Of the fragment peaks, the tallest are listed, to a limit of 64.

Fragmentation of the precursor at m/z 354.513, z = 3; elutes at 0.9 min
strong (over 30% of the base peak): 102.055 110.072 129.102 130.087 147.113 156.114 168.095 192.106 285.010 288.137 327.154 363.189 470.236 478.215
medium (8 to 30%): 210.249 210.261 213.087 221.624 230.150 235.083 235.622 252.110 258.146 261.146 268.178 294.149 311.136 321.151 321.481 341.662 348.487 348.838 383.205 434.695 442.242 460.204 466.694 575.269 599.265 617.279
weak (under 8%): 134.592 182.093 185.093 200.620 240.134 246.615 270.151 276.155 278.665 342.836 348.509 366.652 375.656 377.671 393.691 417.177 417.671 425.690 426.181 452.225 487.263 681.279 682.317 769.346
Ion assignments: y1 +K at 147.113, y2 +E at 276.155, y3 +S at 363.189, y4 +D at 478.215, y5 +P at 575.269, y5^2 at 288.137, b3^2 +KRD at 200.620, b4 +S at 487.263, b7^2 +PDS at 393.691, y1-H2O at 129.102, y1-NH3 at 130.087, y2-H2O at 258.146, y4-H2O at 460.204, b2-NH3 at 268.178, b2-NH3^2 at 134.592, b3-NH3 at 383.205, b3-NH3^2 at 192.106, b4-NH3 at 470.236, b4-NH3^2 at 235.622, b6-NH3 at 682.317, b6-NH3^2 at 341.662, b7-NH3 at 769.346, prec-H2O^3 at 348.509, prec-NH3^3 at 348.838, internal-SP at 185.093, internal-PD at 213.087, E immonium at 102.055
Candidates:
  KRDSPDSEK | 99%
PTMs: none; Formula: C42H72N14O18; Cleavages seen: 6 of 8; Protein match: Plakophilin-3 (PKP3, Q9Y446); Neutral mass: 1060.517 Da

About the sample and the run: The origin of the sample is Homo sapiens. Protein digestion was performed with trypsin. These are HCD spectra.